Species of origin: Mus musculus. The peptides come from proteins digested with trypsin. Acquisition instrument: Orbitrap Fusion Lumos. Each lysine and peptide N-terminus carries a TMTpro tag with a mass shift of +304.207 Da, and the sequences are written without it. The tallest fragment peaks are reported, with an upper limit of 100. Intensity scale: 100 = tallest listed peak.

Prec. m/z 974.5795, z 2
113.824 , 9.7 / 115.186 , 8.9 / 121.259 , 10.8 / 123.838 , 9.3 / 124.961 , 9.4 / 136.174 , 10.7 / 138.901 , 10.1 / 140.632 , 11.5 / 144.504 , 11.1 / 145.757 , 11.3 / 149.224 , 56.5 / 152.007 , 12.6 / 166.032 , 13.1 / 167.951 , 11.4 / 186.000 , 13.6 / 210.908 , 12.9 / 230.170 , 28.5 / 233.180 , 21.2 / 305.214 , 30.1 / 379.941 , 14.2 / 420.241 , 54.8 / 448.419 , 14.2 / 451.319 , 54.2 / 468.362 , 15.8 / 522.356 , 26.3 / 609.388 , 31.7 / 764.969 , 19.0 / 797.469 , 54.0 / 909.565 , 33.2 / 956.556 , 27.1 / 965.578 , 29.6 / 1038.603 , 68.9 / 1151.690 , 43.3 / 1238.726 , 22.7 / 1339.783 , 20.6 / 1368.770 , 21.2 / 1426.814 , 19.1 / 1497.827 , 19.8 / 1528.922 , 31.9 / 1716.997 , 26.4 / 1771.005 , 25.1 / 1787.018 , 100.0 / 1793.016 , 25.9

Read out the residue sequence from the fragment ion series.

From precursor m/z 974.5795 and charge 2+, the neutral mass comes to 1947.144 Da.

y series from the C-terminal end, starting value H2O + H+ (19.018):
y1 451.319: +432.301 = K(+304.21)
y2 522.356: +71.037 = A
y3 609.388: +87.032 = S
y5 797.469: +188.081 = a gap that may be G + M, or S + T (this step gives no order)
y? 1528.922: +731.453 = an unresolved gap
What remains between the final y ion and the whole peptide (MH+)? 419.23 = D with the terminal +304.21

b-ion ladder, read starting at the N-terminus, from a single proton (1.007):
b1 420.241: +419.234 = D with the terminal +304.21
b3 909.565: +489.324 = a gap that may be G + K(+304.21) (this step gives no order)
b4 1038.603: +129.038 = E
b5 1151.690: +113.087 = L/I
b6 1238.726: +87.036 = S
b7 1339.783: +101.057 = T
b8 1426.814: +87.031 = S
Last b ion to MH+ minus water: 503.33 = a gap that may be A + K(+304.21) (this step gives no order)

That gives D{489.324}ELSTSAK; these steps do not settle the rest. I and L are not distinguished.

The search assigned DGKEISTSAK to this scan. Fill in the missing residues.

- GK[TMTpro]: calculated 489.324, observed 489.324
Peptide mass: 1947.146 Da (calculated).

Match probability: 99%
Annotated peaks:
305.214  whole tag
420.241  b1
451.319  y1
522.356  y2
609.388  y3
764.969  y9++
797.469  y5
909.565  b3
965.578  prec-H2O++
1038.603  b4
1151.690  b5
1238.726  b6
1339.783  b7
1426.814  b8
1497.827  b9
1528.922  y9